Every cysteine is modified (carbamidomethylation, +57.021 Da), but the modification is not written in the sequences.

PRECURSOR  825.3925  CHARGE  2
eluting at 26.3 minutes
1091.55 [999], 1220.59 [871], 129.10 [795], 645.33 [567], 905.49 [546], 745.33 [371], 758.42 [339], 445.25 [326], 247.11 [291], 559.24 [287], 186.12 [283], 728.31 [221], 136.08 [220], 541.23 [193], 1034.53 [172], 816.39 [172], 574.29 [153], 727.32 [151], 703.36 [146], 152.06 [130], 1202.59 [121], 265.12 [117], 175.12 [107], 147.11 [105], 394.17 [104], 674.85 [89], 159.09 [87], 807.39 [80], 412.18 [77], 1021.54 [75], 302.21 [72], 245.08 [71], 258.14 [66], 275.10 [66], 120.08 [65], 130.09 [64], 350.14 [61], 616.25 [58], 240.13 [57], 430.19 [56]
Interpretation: (fo)-TDGKEGEFIAEGGGVR
Confidence: moderate
Other candidates: T(fo)DGKEGEFIAEGGGVR [very weak]
Ions assigned, taking the likeliest candidate: 175.12 -> y1 | 445.25 -> y5 | 574.29 -> y6 | 645.33 -> y7 | 758.42 -> y8 | 905.49 -> y9 | 1034.53 -> y10 | 1091.55 -> y11 | 1220.59 -> y12 | 674.85 -> y13++ | 703.36 -> y14++ | 245.08 -> b2 | 430.19 -> b4 | 559.24 -> b5 | 616.25 -> b6 | 1202.59 -> y12-H2O | 412.18 -> b4-H2O | 541.23 -> b5-H2O | 816.39 -> p-H2O++ | 186.12 -> internal-GK | 240.13 -> internal-KE-H2O | 258.14 -> internal-KE | 120.08 -> Imm-F

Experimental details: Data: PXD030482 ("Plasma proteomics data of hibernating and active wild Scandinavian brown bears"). The material is from Ursus arctos arctos. Sample details: material: blood plasma (EDTA); extract: 50K MWCO filter permeate. Digestion of the proteins employed trypsin. Acquired on Q Exactive HF with HCD.